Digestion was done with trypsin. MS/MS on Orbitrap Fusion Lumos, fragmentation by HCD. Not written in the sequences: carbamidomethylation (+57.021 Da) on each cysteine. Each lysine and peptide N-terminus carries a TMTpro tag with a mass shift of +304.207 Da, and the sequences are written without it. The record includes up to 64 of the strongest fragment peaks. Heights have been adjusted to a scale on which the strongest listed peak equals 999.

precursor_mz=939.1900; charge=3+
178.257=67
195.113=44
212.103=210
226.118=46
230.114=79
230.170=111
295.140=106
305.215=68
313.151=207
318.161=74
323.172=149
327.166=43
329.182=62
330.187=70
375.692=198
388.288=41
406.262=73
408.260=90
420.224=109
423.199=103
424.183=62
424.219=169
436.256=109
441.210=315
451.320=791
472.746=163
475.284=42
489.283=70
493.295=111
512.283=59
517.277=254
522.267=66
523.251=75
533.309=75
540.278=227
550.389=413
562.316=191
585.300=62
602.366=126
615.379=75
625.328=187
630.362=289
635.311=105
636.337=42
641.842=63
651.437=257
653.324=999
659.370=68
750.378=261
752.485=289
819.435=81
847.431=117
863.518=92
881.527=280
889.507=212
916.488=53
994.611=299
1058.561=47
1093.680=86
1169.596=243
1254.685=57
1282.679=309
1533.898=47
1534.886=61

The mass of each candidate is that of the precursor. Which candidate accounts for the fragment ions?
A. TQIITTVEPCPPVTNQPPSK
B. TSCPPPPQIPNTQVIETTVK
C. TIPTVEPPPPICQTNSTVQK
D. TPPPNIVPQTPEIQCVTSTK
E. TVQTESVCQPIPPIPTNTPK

TSCPPPPQIPNTQVIETTVK (B). Matches (b and y ions) = 2 for A, 14 for B, 2 for C, 2 for D and 2 for E.

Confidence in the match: almost certain, 99%
Labelled peaks: {"y1": 451.320, "y2": 550.389, "y3": 651.437, "y4": 752.485, "y5": 881.527, "y6": 994.611, "y7": 1093.680, "b1": 406.262, "b2": 493.295, "b3": 653.324, "b4": 750.378, "b5": 847.431, "b8": 1169.596, "b9": 1282.679, "y5-H2O": 863.518, "y8-H2O²⁺": 602.366, "b2-H2O": 475.284, "b3-H2O": 635.311, "a3": 625.328, "a5": 819.435, "a9": 1254.685, "internal-PP": 195.113, "internal-PN": 212.103, "internal-PQ": 226.118, "internal-TQ": 230.114, "internal-PNT-H2O": 295.140, "internal-PNT": 313.151, "internal-PPQ": 323.172, "internal-TQV": 329.182, "internal-PPPQ": 420.224, "internal-PPQI": 436.256, "internal-PNTQ": 441.210, "internal-PPPPQ": 517.277, "internal-PPPQI": 533.309, "internal-PNTQV": 540.278, "internal-PPPPQI": 630.362, "intact tag": 305.215}